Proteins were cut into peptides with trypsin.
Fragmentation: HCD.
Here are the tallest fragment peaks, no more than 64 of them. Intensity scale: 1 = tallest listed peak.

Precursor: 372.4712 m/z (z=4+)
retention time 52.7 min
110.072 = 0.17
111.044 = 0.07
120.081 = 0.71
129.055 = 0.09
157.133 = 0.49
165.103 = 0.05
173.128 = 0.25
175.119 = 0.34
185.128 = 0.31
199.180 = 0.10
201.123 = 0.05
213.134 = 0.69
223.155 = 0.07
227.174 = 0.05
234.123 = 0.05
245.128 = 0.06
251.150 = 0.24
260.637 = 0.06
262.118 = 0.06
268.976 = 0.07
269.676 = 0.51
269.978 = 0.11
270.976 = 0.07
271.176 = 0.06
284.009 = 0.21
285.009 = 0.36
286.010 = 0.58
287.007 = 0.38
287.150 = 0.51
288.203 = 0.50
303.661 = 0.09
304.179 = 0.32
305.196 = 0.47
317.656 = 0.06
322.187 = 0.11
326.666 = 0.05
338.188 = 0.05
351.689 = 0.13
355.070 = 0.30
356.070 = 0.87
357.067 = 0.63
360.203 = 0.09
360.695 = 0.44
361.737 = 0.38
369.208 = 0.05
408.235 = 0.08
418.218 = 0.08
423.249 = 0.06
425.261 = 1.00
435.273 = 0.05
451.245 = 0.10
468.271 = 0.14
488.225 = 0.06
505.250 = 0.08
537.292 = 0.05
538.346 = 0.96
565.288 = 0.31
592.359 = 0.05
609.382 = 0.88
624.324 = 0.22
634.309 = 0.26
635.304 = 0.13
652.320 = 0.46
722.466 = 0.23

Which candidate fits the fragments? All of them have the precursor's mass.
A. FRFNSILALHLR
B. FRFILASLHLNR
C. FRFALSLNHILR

Selected: A, FRFNSILALHLR. How many b and y ions does each candidate match? 15 for A, 4 for B and 7 for C.

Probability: 0.99
Ion assignments: 110.072 [imm(H)], 120.081 [imm(F)], 157.133 [internal-LA-28], 173.128 [internal-SI-28], 175.119 [y1], 185.128 [internal-LA], 199.180 [internal-IL-28], 201.123 [internal-SI], 213.134 [y3^2], 223.155 [internal-LH-28], 227.174 [internal-IL], 234.123 [internal-FN-28], 251.150 [internal-LH], 262.118 [internal-FN], 269.676 [y4^2], 271.176 [y2-17], 287.150 [b2-17], 288.203 [y2], 304.179 [b2], 305.196 [y5^2], 317.656 [b5-18^2], 322.187 [internal-ALH], 326.666 [b5^2], 361.737 [y6^2], 408.235 [y3-17], 418.218 [internal-RFN], 423.249 [a3], 425.261 [y3], 435.273 [internal-LALH], 451.245 [b3], 505.250 [internal-RFNS], 537.292 [a4], 538.346 [y4], 565.288 [b4], 609.382 [y5], 624.324 [a5], 634.309 [b5-18], 652.320 [b5], 722.466 [y6]